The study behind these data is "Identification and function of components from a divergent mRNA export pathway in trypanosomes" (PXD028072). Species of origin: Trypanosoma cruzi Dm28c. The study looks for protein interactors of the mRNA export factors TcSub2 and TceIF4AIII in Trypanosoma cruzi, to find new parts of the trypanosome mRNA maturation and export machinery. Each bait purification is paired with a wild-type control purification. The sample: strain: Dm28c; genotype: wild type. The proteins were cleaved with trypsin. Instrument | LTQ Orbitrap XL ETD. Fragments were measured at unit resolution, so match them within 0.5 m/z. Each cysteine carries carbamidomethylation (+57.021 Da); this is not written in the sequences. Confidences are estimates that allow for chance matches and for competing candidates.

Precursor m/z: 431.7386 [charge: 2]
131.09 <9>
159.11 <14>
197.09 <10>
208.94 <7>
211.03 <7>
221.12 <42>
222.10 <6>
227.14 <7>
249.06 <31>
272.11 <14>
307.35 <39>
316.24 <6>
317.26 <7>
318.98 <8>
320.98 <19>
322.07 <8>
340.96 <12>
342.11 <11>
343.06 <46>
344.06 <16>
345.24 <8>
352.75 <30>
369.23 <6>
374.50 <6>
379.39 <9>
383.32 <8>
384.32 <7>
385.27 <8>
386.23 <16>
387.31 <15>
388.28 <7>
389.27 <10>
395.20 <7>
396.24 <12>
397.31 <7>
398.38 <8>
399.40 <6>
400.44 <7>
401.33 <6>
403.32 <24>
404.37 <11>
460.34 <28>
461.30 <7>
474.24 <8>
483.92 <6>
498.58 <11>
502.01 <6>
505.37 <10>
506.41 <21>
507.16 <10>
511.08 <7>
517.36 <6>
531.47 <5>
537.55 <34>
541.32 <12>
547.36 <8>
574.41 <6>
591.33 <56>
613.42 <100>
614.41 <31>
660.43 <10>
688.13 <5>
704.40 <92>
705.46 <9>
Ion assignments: {"y3 +LEK": 389.27, "y4 +A": 460.34, "y5 +M": 591.33, "y6 +L": 704.40, "y6²⁺": 352.75, "b2 +SA": 159.11, "b3 +L": 272.11, "b4 +M": 403.32, "b5 +A": 474.24, "y5-NH3": 574.41, "b4-H2O": 385.27, "a2": 131.09, "y4 isotope": 461.30, "y6 isotope": 705.46}
Best candidate: SALMALEK
Probability correct: 99%
Runners-up: none
Chemical formula: C37H67N9O12S | Theoretical neutral mass: 861.4630 Da | Explained intensity: 31% | Bond coverage: 4 of 7 | Observed mass: 861.463 Da | Residues the ladder does not order: S1-A2, L6-K8